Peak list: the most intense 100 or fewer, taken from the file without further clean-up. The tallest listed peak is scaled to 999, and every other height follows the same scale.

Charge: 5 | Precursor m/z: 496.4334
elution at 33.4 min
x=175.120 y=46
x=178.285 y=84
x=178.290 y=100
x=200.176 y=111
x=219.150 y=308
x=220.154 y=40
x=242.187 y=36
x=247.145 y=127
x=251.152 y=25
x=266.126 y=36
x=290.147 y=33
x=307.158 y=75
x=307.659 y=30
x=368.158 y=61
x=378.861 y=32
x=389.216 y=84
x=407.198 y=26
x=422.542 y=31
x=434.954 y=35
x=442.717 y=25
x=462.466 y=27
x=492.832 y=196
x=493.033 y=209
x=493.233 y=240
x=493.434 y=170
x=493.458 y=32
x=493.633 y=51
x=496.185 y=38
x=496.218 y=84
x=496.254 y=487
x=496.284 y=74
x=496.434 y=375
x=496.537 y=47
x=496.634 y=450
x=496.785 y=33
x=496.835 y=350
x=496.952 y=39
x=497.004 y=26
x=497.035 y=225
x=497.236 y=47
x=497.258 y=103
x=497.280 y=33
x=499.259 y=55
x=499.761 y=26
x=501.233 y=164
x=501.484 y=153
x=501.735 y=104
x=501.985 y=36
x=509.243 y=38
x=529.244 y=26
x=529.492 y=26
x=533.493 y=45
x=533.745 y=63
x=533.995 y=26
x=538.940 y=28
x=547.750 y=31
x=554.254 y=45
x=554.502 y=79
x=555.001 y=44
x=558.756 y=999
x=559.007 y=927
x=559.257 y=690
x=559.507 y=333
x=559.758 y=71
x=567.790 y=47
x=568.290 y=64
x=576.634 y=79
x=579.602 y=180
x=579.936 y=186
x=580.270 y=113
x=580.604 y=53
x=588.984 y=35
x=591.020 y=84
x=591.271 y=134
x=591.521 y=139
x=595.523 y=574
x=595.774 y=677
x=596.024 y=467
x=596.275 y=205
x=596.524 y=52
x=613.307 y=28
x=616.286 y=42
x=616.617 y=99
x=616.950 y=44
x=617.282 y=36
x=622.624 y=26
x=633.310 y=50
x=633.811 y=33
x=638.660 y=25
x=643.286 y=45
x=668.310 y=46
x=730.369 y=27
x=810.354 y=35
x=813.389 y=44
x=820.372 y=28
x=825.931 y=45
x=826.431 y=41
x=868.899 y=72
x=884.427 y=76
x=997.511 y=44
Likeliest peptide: VFTEHQPDC[+57.0215]VMHLAAESHVDR, 99%
PTMs: carbamidomethylation on C9
Elemental formula: C105H160N32O34S2
Theoretical neutral mass: 2477.1216 Da
Mass error: +3.6 ppm
Intensity explained: 35%
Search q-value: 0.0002
Protein match: dTDP-glucose 4,6-dehydratase 2 (rffG, P27830)
Protein's organism: Escherichia coli
Neutral mass: 2477.131 Da
Annotated peaks:
y1	175.120
a2	219.150
a2 iso1	220.154
b2	247.145
y2	290.147
y5++	307.158
y5++ iso1	307.659
int TEH	368.158
y10+++	378.861
y3	389.216
y7++	407.198
y11+++	422.542
y8++	442.717
p-H2O^5	492.832
p-NH3^5	493.033
p-NH3^5 iso1	493.233
p-NH3^5 iso2	493.434
p-NH3^5 iso3	493.633
int TEHQ	496.218
p^5	496.434
p^5 iso1	496.634
p^5 iso2	496.835
p^5 iso3	497.035
y9++	499.259
y9++ iso1	499.761
y10++	567.790
y10++ iso1	568.290
b15+++	579.602
b15+++ iso1	579.936
b15+++ iso2	580.270
b15+++ iso3	580.604
y5	613.307
b16+++	622.624
y11++	633.310
y11++ iso1	633.811
y7	813.389
y14++	820.372
b15++	868.899
y8	884.427
y9	997.511

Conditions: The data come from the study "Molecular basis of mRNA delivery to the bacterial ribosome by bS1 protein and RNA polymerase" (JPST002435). Sampled organism(s): Escherichia coli. The study examines how the 30S ribosomal subunit is recruited to mRNAs by ribosomal protein bS1 and RNA polymerase, combining cryo-EM, single-molecule fluorescence and whole-cell cross-linking mass spectrometry. These runs are peptide size-exclusion fractions of one cross-linked E. coli sample enriched by RNA polymerase (RpoB) pull-down, each injected once or twice. Proteins were subjected to digestion with trypsin. How were the spectra acquired? On Orbitrap Fusion Lumos, using HCD.